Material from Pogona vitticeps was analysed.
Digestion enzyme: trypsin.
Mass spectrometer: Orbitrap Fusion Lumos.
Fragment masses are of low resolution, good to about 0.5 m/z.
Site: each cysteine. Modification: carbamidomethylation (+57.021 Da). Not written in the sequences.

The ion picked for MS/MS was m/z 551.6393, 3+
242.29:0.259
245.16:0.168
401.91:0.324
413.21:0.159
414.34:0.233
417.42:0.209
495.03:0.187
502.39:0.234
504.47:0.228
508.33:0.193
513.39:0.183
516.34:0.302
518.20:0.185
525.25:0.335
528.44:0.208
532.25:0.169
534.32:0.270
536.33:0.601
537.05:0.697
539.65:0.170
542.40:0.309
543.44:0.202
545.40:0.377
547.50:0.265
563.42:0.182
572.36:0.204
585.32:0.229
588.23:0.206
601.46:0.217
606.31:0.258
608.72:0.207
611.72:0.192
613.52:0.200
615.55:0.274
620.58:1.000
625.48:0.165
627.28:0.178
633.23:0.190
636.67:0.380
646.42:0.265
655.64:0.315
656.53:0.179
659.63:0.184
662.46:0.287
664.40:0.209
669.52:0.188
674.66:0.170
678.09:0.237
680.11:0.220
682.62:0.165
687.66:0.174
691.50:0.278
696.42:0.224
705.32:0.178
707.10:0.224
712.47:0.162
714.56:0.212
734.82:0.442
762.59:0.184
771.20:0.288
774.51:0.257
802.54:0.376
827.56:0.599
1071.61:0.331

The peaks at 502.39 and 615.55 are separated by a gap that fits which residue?
For a gap of 113.16, the match is leucine or isoleucine (L/I), with residue mass 113.08.

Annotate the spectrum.
y4+ = 502.39; y5+ = 615.55; y7+ = 827.56; y9+ = 1071.61; y9++ = 536.33; y11++ = 620.58; y12++ = 655.64; y6-H2O+ = 712.47; b2+ or y2-H2O+ = 242.29; b4+ or y7++ = 414.34

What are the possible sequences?
LQTAPAPM[Oxidation]PDLKNIK - confident